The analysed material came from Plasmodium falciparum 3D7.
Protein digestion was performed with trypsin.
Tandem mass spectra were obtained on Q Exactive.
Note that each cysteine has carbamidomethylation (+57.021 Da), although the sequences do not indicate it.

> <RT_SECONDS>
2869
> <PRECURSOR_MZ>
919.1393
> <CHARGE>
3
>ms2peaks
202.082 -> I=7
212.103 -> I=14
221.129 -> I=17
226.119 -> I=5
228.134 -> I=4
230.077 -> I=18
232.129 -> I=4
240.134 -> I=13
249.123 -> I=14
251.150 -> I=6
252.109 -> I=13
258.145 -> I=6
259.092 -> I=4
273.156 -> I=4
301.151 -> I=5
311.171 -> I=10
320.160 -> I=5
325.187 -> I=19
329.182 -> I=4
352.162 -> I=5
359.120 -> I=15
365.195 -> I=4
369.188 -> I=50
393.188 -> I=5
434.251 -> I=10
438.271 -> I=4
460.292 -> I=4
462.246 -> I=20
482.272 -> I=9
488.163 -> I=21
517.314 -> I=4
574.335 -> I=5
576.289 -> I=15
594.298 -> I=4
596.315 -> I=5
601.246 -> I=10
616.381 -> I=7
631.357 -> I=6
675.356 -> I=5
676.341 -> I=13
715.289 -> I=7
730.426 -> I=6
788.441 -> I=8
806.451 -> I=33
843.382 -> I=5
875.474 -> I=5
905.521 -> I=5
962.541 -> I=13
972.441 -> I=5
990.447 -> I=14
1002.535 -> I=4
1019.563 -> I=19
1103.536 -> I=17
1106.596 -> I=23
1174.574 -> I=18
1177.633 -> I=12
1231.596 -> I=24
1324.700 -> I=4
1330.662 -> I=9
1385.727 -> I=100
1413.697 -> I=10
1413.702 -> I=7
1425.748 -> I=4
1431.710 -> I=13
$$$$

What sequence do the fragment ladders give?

Taking the precursor at m/z 919.1393 with its charge of 3+, we get a neutral mass of 2754.396 Da.

y series, read from the C-terminus, beginning at water plus a proton (19.018):
y2 232.129: +213.111 = tentatively G + R, or N + V, order unknown
y3 369.188: +137.059 = H
y4 482.272: +113.084 = L/I
y5 596.315: +114.043 = N
y7 806.451: +210.136 = tentatively L/I + P, order unknown
y8 905.521: +99.070 = V
y9 962.541: +57.020 = G
y10 1019.563: +57.022 = G
y11 1106.596: +87.033 = S
y12 1177.633: +71.037 = A
y13 1324.700: +147.067 = F
y14 1425.748: +101.048 = T
Remainder from the last y ion to MH+: 1329.66 = a gap, left open

b series read N-terminus first; origin at a proton (1.007):
b2 230.077: +229.070 = tentatively D + N, order unknown
b3 359.120: +129.043 = E
b4 488.163: +129.043 = E
b5 601.246: +113.083 = L/I
b6 715.289: +114.043 = N
b7 843.382: +128.093 = K
b8 990.447: +147.065 = F
b9 1103.536: +113.089 = L/I
b10 1174.574: +71.038 = A
b11 1231.596: +57.022 = G
b12 1330.662: +99.066 = V
b13 1431.710: +101.048 = T

Result: [gap 229.070]EELNKFLAGVTFASGGV[gap 210.136]NLH[gap 213.111], incomplete where a mass is shown. Read L as L or I.

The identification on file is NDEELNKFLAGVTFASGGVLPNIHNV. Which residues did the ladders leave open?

229.070: ND, 229.070 by calculation
210.136: LP, 210.137 by calculation
213.111: NV, 213.111 by calculation
Calculated mass 2754.398 Da; observed 2754.396 Da.

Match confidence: 0.99
Peak identities: 369.188 = y3+, 806.451 = y7+, 1231.596 = b11+, 1106.596 = y11+, 488.163 = b4+, 462.246 = PNIH internal, 1019.563 = y10+, 325.187 = LPN internal, 230.077 = b2+, 1174.574 = b10+, 221.129 = TF-CO internal, 1103.536 = b9+, 359.120 = b3+, 576.289 = PNIHN internal, 212.103 = PN internal, 249.123 = TF internal, 990.447 = b8+, 240.134 = GVT-H2O internal, 1431.710 = b13+, 252.109 = HN internal, 962.541 = y9+, 676.341 = y6-NH3+, 1177.633 = y12+, 601.246 = b5+, 482.272 = y4+, 1330.662 = b12+, 715.289 = b6+, 202.082 = a2+, 1413.702 = b13-H2O+, 251.150 = IH internal, 258.145 = GVT internal, 301.151 = SGGV internal, 843.382 = b7+, 905.521 = y8+, 596.315 = y5+, 972.441 = b8-H2O+, 320.160 = TFA internal, 352.162 = y3-NH3+, 329.182 = AGVT internal, 365.195 = NIH internal, 228.134 = LN internal, 460.292 = KFLA internal, 232.129 = y2+, 1324.700 = y13+, 1002.535 = y10-NH3+, 1425.748 = y14+, 259.092 = EE internal, 438.271 = LPNI internal